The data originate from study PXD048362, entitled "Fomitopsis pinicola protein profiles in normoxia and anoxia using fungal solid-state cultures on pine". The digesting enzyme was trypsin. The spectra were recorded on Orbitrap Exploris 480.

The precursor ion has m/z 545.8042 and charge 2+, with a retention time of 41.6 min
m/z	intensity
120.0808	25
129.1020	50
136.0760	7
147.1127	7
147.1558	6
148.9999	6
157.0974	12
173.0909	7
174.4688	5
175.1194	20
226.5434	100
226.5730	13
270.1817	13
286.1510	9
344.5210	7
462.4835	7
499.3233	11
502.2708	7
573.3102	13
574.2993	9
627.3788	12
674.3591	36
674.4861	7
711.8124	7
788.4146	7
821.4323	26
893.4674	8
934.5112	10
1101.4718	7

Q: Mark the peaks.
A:
129.1020	a2
674.3591	y7
821.4323	y8
120.0808	F immonium
175.1194	y1
573.3102	y6
270.1817	b3
157.0974	b2
934.5112	y9
286.1510	y3-17
173.0909	internal-TA
502.2708	y5

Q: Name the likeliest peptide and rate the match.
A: GVLFTAQAAGR
Reliability: 99%
Next best: none close

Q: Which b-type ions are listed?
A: b2 and b3.